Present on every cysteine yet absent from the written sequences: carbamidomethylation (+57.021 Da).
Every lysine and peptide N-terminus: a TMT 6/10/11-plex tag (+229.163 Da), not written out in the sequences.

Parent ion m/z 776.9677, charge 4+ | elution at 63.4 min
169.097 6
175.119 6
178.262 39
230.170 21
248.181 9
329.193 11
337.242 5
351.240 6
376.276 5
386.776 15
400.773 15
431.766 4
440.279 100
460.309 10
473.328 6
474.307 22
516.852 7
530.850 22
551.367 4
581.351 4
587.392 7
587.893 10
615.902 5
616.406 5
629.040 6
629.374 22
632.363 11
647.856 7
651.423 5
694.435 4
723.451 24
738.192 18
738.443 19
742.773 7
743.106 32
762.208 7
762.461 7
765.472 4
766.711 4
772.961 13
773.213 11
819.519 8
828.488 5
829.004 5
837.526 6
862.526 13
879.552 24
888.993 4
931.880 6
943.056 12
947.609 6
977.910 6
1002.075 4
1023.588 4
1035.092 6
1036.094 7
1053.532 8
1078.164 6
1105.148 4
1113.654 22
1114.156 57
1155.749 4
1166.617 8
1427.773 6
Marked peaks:
175.12  y1 +R
329.19  y3 +PG
879.55  y8
440.28  y8^2+
351.24  b2^2+ +KN
400.77  b3^2+ +V
947.61  b4 +F
474.31  b4^2+
530.85  b5^2+ +I
587.39  b6^2+ +I
615.90  b7^2+ +G
651.42  b8^2+ +A
943.06  b13^2+
629.04  b13^3+
1113.65  b16^2+ +IID
742.77  b16^3+
581.35  y5-NH3
694.44  y6-NH3
765.47  y7-NH3
862.53  y8-NH3
431.77  y8-NH3^2+
1105.15  b16-NH3^2+
169.10  internal PA
551.37  internal PAILR
230.17  intact tag
587.89  b6^2+ 13C
616.41  b7^2+ 13C
1114.16  b16^2+ 13C
Possible sequences:
- KNVFIIGATNRPDIIDPAILRPGR 0.90
Modified residues: only the fixed ones; Precursor error: +0.9 ppm; Matched intensity: 53%; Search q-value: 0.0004; Neutral mass: 3103.842 Da; Stretches of unproven order: K1-N2, T9-D13, I14-D16, P17-R21, P22-G23

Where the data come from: Source species: Cricetulus griseus. The sample: tmt channels: CHO-K1-IgG cells, CHL-YN-IgG cells, lung tissue (triplicates); fraction: 23. Cleaved with trypsin. MS/MS on Orbitrap Fusion Lumos, fragmentation by HCD.